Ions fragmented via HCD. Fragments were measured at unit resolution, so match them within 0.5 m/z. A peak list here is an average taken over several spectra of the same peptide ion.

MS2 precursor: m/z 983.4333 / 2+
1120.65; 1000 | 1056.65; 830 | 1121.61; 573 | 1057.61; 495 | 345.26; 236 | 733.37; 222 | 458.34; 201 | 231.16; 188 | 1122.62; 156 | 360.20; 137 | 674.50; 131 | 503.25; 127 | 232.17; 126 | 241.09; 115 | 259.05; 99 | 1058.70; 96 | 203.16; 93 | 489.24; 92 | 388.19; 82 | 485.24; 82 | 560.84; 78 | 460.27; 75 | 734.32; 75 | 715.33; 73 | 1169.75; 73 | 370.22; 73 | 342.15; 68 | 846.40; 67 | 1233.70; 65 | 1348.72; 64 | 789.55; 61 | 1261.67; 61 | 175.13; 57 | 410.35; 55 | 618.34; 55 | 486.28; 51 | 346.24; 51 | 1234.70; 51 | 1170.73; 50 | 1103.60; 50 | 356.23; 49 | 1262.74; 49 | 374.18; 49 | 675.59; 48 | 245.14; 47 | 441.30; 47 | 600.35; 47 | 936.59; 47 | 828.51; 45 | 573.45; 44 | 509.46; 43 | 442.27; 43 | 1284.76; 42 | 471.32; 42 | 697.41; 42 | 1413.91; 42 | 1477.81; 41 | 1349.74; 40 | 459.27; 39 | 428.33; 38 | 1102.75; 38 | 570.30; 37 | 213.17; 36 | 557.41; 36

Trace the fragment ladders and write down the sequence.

Precursor m/z 983.4333 at 2+ works out to 1964.852 Da neutral mass.

y ladder, read from the C-terminal end, beginning with water plus a proton (19.018):
y1 175.13: +156.11 = R
y2 232.17: +57.04 = G
y3 345.26: +113.09 = L/I
y4 460.27: +115.01 = D
y5 573.45: +113.18 = L/I
y6 674.50: +101.05 = T
y7 789.55: +115.05 = D
y8 936.59: +147.04 = tentatively F, or M(+15.99)
y10 1120.65: +184.06 = a gap, perhaps A + L/I, or P + S
y11 1233.70: +113.05 = L/I
y12 1348.72: +115.02 = D
y13 1477.81: +129.09 = E
Whole peptide (MH+) minus the last y ion: 488.05 = residues left unassigned

b ions, from the N-terminus, starting at a proton (1.007):
b2 231.16: +230.15 = a gap, perhaps D + D, or E + T, or M + V
b3 360.20: +129.04 = E
b4 489.24: +129.04 = E
b5 618.34: +129.10 = E
b6 733.37: +115.03 = D
b7 846.40: +113.03 = L/I

These steps get as far as [gap 230.15]EEEDL[gap 184.06][gap 147.04]DTLDLGR, leaving the gaps open. Each L may be isoleucine.

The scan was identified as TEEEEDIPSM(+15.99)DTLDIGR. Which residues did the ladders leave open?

Gap 230.15 -> TE (230.090)
Gap 184.06 -> PS (184.085)
Gap 147.04 -> M(+15.99) (147.035)
The whole peptide comes to 1964.852 Da, against 1964.852 measured.

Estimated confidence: confident, 99%
Interpreted peaks:
175.13	y1
203.16	a2
213.17	b2-H2O
231.16	b2
232.17	y2
342.15	b3-H2O
345.26	y3
360.20	b3
460.27	y4
471.32	b4-H2O
489.24	b4
503.25	y9-H2O++
560.84	y10++
573.45	y5
600.35	b5-H2O
618.34	b5
674.50	y6
675.59	y6 isotope
715.33	b6-H2O
733.37	b6
734.32	b6 isotope
789.55	y7
828.51	b7-H2O
846.40	b7
936.59	y8
1103.60	y10-NH3
1120.65	y10
1121.61	y10 isotope
1233.70	y11
1234.70	y11 isotope
1348.72	y12
1349.74	y12 isotope
1477.81	y13